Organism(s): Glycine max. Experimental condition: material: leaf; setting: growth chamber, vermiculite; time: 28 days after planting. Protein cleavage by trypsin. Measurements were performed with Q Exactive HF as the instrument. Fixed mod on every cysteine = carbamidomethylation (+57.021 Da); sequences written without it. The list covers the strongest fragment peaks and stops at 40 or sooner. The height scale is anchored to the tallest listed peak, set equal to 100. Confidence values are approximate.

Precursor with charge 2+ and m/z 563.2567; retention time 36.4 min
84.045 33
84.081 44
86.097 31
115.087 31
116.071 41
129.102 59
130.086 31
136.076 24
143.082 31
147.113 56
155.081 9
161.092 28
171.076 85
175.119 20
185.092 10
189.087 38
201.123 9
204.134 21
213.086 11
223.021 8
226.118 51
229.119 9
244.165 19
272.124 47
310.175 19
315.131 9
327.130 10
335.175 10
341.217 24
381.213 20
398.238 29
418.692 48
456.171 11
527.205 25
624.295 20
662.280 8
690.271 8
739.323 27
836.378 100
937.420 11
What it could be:
1) STTPDNEAYK [high]
Modifications: none; Chemical formula: C47H72N12O20; Mass error: +0.2 ppm; Matched intensity: 69%; Cleavages seen: 7 of 9; Residues whose order the peaks leave open: S1-T2, N6-E7
Matched peaks: 147.113 [y1]; 310.175 [y2]; 381.213 [y3]; 624.295 [y5]; 739.323 [y6]; 836.378 [y7]; 418.692 [y7++]; 937.420 [y8]; 189.087 [b2]; 129.102 [y1-H2O]; 130.086 [y1-NH3]; 171.076 [b2-H2O]; 272.124 [b3-H2O]; 161.092 [a2]; 185.092 [PD-CO internal]; 213.086 [PD internal]; 315.131 [NEA internal]; 327.130 [PDN internal]; 456.171 [PDNE internal]; 527.205 [PDNEA internal]; 690.271 [PDNEAY internal]; 84.045 [E-H2O immonium]; 84.081 [K-NH3 immonium]; 136.076 [Y immonium]